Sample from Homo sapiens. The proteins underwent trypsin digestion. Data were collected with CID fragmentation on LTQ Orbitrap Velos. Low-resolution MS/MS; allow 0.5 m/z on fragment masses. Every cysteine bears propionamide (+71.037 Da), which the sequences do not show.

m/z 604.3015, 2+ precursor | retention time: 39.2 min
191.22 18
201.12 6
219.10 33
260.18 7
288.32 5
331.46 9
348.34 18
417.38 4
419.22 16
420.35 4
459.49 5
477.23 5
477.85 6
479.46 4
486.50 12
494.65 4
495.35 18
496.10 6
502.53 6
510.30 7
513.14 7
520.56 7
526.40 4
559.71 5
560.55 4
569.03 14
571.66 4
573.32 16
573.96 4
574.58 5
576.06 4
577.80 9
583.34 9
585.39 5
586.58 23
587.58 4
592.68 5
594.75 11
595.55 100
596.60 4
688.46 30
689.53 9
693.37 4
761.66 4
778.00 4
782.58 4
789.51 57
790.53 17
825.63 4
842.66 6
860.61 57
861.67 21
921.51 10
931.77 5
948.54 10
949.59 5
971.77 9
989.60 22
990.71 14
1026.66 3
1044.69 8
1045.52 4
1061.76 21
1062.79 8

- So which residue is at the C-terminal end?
  Lysine, K.

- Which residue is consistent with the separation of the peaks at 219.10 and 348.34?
  Peak-to-peak difference 129.24; matches glutamate (E), residue mass 129.04.

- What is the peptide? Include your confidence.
  AFEATDNQAIK
Confidence: high

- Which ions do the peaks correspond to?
  * 191.22 = a2
* 201.12 = b2-H2O
* 219.10 = b2
* 260.18 = y2
* 331.46 = y3
* 348.34 = b3
* 419.22 = b4
* 420.35 = b4 isotope
* 459.49 = y4
* 486.50 = y9-H2O++
* 495.35 = y9++
* 569.03 = y10++
* 573.32 = y5
* 595.55 = p-H2O++
* 688.46 = y6
* 689.53 = y6 isotope
* 789.51 = y7
* 790.53 = y7 isotope
* 842.66 = y8-H2O
* 860.61 = y8
* 861.67 = y8 isotope
* 948.54 = b9
* 949.59 = b9 isotope
* 989.60 = y9
* 990.71 = y9 isotope
* 1044.69 = b10-NH3
* 1045.52 = b10-NH3 isotope
* 1061.76 = b10
* 1062.79 = b10 isotope

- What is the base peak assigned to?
  Peak at m/z 595.55, assigned p-H2O++: the whole peptide after loss of water.

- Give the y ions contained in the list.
  y2, y3, y4, y5, y6, y7, y8, y9 and y10.

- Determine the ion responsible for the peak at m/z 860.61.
  The signal at m/z 860.61 corresponds to y8, namely the last 8 residues (ATDNQAIK), charge 1+.